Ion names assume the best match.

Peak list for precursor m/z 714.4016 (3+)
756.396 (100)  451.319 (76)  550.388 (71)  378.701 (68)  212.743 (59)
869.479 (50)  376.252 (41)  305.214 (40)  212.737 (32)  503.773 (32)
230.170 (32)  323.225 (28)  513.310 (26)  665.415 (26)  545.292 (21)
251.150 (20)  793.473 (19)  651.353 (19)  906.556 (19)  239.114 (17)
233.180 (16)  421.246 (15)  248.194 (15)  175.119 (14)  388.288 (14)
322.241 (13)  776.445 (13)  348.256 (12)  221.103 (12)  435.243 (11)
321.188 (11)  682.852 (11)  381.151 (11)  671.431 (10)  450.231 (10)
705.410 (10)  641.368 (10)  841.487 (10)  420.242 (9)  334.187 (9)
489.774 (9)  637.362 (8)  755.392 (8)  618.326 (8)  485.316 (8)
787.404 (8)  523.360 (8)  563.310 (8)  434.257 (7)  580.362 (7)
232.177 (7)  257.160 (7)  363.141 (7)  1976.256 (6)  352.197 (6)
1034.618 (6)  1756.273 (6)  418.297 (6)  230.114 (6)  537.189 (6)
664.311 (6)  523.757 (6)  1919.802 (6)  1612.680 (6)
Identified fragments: y1 451.319; y2 550.388; y3 665.415; y4 793.473; y5 906.556; y6 1034.618; b1 376.252; b2 513.310; b2++ 257.160; b3 641.368; b3++ 321.188; b4 756.396; b4++ 378.701; b5 869.479; b5++ 435.243; b6++ 503.773; b8++ 618.326; y4-NH3 776.445; b7-H2O++ 545.292; b11-H2O++ 787.404; a1 348.256; a2 485.316; a5 841.487; int HT-H2O 221.103; int TQ 230.114; int HT 239.114; int IH 251.150; int IHT-H2O 334.187; int IHT 352.197; int HQD 381.151; tag ion 305.214
Top hit: [+304.2071]-AHQDIHTQLQDVK[+304.2071] - confident
Calculated monoisotopic mass: 2140.1886 Da
Explained intensity: 65%
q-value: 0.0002
Measured neutral mass: 2140.183 Da
Stretches of unproven order: none

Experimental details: In terms of species, the sample is from Rattus norvegicus. Experimental condition: material: whole brain. Digestion protease: trypsin. Fragmentation by HCD; spectra measured on Orbitrap Fusion.